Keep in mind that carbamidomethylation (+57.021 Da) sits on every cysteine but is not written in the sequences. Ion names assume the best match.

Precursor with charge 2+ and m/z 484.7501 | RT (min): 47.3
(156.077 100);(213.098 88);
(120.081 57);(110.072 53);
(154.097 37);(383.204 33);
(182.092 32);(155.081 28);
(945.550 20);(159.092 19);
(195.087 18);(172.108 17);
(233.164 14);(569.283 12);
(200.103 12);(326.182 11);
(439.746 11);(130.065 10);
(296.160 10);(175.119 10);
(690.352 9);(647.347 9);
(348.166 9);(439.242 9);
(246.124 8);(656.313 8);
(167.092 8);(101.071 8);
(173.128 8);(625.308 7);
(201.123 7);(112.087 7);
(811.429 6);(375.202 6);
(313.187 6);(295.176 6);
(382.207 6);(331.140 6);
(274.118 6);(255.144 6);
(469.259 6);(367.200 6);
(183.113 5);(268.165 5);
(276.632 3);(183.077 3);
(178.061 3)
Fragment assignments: {"y1 +H": 156.077, "y2 +G": 213.098, "y3 +L": 326.182, "y4 +G": 383.204, "y5 +W": 569.283, "y6 +S": 656.313, "b2 +QA": 200.103, "b3 +L": 313.187, "y2-H2O": 195.087, "b2-H2O": 182.092, "b2-NH3": 183.077, "b3-H2O": 295.176, "b3-NH3": 296.160, "b4-H2O": 382.207, "b6-H2O": 625.308, "a1": 101.071, "a2": 172.108, "int(LS-CO)": 173.128, "int(LS-H2O)": 183.113, "int(LS)": 201.123, "int(SW-CO)": 246.124, "int(SW)": 274.118, "int(SWG)": 331.140, "imm. H": 110.072, "imm. W": 159.092}
ID: QALSWGLGH [99%]
Modifications: none
Calculated mass: 967.4876 Da
Share of listed intensity explained: 64%
Backbone bonds with an ion: 7 of 8
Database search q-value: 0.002
Protein match: Coagulation factor XII (F12, Q80YC5)
Species: Mus musculus
Cleavage: one end was not made by the enzyme
Residues whose order the peaks leave open: Q1-A2

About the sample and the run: The sample under study is from Mus musculus. The study used heparin affinity proteomics to identify heparin-binding proteins in pancreas and plasma of normal mice and mice with caerulein-induced acute pancreatitis. This dataset covers the heparin-bound fraction of plasma from normal mice and mice with acute pancreatitis. Conditions of this sample: strain: CD1; material: plasma; extract: heparin-bound fraction; health: normal pancreas. Protease for the digest: trypsin. Data were collected on Q Exactive.